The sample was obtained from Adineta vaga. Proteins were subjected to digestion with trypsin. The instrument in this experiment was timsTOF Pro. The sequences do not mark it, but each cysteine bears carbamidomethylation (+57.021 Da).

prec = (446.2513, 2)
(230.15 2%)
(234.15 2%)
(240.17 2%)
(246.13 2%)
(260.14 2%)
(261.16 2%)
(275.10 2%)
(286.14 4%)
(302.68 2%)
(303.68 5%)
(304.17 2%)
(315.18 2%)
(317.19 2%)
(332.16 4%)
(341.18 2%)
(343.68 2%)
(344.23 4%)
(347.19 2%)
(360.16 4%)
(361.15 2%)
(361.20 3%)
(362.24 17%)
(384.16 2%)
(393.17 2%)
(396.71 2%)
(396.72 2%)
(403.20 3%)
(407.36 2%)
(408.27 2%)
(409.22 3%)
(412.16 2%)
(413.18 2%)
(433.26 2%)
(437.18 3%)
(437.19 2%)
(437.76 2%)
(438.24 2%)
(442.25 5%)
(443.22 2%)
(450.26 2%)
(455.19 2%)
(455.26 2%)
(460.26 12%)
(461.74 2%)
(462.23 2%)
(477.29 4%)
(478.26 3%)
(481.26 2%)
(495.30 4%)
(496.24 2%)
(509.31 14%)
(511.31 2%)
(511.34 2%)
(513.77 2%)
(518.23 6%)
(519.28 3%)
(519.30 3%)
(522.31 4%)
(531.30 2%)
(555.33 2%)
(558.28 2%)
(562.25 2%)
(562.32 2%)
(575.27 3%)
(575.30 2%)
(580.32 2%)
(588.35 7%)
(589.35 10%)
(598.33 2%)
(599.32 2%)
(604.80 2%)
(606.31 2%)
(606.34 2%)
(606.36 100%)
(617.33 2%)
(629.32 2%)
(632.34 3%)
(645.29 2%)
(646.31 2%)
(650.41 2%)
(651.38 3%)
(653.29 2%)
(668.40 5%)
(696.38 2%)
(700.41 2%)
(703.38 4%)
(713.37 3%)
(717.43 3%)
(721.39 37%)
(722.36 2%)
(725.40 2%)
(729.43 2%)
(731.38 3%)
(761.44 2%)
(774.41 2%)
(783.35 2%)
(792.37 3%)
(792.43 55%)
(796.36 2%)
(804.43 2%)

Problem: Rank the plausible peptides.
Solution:
  VADPFSKK: high, 98%

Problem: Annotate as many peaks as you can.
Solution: 606.36 y5 | 792.43 y7 | 721.39 y6 | 362.24 y3 | 509.31 y4 | 460.26 int PFSK | 588.35 y5-H2O | 303.68 y5^2+ | 360.16 int DPF | 332.16 int PFS | 344.23 y3-H2O | 703.38 y6-H2O | 286.14 b3 | 361.20 y6^2+ | 396.71 y7^2+ | 774.41 y7-H2O

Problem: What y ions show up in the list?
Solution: y3, y4, y5, y6 and y7.

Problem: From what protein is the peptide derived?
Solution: Small ribosomal subunit protein eS1 (EDS130_LOCUS25628, A0A814WRY6, Adineta ricciae), residues 21 to 28; number of other genes with the same peptide: 3.